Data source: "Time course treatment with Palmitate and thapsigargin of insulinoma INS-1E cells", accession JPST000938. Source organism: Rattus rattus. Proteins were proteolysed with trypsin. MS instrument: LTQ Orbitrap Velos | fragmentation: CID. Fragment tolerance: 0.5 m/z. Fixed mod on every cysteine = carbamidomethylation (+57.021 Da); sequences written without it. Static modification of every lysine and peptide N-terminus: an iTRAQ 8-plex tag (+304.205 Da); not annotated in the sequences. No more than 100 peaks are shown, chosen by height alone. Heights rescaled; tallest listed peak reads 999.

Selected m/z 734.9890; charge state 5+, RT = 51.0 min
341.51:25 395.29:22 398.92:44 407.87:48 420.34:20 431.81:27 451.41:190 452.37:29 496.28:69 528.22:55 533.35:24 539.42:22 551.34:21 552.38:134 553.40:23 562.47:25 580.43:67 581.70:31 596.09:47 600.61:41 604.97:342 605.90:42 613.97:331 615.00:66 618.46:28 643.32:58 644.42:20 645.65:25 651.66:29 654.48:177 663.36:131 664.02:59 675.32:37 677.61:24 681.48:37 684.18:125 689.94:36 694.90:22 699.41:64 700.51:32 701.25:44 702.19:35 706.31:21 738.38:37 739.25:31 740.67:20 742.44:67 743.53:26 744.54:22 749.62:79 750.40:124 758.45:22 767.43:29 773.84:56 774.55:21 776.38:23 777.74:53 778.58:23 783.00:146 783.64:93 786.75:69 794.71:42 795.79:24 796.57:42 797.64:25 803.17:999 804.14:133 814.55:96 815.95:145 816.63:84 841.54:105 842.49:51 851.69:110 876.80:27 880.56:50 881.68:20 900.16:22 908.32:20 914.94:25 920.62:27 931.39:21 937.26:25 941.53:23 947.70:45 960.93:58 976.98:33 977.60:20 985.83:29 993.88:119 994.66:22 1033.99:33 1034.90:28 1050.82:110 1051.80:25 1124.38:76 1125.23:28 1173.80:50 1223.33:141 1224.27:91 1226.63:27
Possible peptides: unknown